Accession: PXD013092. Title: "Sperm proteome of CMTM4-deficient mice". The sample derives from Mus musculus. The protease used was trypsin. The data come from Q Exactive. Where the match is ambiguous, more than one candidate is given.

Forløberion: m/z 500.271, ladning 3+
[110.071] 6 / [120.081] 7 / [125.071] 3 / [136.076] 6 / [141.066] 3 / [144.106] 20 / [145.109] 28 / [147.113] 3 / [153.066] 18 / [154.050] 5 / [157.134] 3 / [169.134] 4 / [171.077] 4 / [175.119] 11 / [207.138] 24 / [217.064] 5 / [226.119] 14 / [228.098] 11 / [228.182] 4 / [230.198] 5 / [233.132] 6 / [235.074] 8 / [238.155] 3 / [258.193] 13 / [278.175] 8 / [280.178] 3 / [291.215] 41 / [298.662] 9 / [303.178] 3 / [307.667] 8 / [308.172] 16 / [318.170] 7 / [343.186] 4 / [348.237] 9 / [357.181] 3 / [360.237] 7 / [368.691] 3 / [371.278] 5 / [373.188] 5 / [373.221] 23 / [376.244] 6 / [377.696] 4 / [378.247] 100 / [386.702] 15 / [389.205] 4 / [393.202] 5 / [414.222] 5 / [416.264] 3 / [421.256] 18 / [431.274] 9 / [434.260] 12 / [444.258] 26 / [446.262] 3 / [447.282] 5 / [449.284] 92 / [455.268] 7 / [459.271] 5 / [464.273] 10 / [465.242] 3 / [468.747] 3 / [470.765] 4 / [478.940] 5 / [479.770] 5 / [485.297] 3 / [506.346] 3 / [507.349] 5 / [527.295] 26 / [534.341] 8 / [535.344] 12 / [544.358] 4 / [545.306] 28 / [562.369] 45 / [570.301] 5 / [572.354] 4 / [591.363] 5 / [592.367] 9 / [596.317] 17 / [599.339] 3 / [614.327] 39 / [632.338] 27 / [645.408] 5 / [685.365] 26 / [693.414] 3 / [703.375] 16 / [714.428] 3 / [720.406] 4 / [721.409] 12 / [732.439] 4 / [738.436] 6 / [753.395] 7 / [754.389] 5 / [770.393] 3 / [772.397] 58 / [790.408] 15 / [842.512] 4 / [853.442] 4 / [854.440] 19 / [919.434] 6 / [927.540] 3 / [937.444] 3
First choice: (itraq4)-IDATSASM(ox)LASK(itraq4)
Assignment confidence: near certain, 99%
Modifications: an iTRAQ 4-plex tag on the N-terminus, oxidation on M8 and an iTRAQ 4-plex tag on K12
Molecular formula: C57[13C]6H111N15[15N]2O22S
Explained intensity: 57%
Protein's organism: Mus musculus
Measured neutral mass: 1497.791 Da
Order taken from the database: none
Peak labels: 145.109: cleaved tag | 217.064: int SM(ox)-H2O | 230.198: a1 | 235.074: int SM(ox) | 258.193: b1 | 291.215: y1 | 360.237: y2-H2O | 373.221: b2 | 378.247: y2 | 416.264: a3 | 431.274: y3-H2O | 444.258: b3 | 449.284: y3 | 468.747: y8-H2O++ | 478.940: prec-CH4SO+++ | 527.295: b4-H2O | 544.358: y4-H2O | 545.306: b4 | 562.369: y4 | 614.327: b5-H2O | 632.338: b5 | 645.408: y5-CH4SO | 685.365: b6-H2O | 703.375: b6 | 732.439: y6-CH4SO | 772.397: b7-H2O | 790.408: b7 | 919.434: b8-H2O | 937.444: b8